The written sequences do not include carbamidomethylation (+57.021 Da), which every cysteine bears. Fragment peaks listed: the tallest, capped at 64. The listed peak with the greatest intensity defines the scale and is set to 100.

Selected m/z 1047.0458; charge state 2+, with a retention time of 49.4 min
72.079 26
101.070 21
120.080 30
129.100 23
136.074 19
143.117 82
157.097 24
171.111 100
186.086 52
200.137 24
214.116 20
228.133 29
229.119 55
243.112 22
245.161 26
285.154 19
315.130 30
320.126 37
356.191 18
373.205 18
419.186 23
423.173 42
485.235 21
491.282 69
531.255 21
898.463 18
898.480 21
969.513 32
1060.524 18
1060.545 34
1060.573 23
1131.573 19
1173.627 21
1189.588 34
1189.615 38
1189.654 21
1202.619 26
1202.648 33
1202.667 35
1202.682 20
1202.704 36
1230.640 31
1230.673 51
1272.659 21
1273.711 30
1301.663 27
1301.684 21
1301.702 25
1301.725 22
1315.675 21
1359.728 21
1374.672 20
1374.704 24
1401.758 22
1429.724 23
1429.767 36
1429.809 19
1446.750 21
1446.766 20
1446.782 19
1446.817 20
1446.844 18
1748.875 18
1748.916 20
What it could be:
1. AVGQGYASGLRGIAQDFGVNL: very strong, 99%
Mods: none
Formula: C92H145N27O29
Monoisotopic mass: 2092.0702 Da
Precursor error: +3.3 ppm
Cleavages seen: 11 of 20
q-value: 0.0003
Precursor neutral mass: 2092.077 Da
Ion assignments:
72.079  immonium V
101.070  immonium Q
120.080  immonium F
136.074  immonium Y
143.117  a2
171.111  b2
200.137  a3
228.133  b3
229.119  y2-NH3
285.154  internal VGQ
315.130  internal AQD
356.191  b4
1060.545  b11
1189.615  y11
1230.673  b13
1301.702  b14
1359.728  y13
1401.758  a15
1429.724  y14-NH3
1429.767  b15
1446.766  y14
1748.875  b18

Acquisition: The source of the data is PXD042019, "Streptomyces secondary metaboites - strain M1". The analysed material came from Streptomyces globisporus. A Streptomyces globisporus isolate (strain M1) from the rhizosphere of a traditional medicinal plant was characterised as a source of antimicrobial secondary metabolites. Its intracellular proteome from mycelium of a three-day broth culture was profiled by a single label-free shotgun proteomics run. The sample: strain: M1 (rhizosphere isolate); material: mycelium (intracellular proteins); time: 3 days; extract: tryptic/Lys-C peptides of TCA-precipitated protein. Protease for the digest: trypsin. For these measurements the instrument was TripleTOF 5600.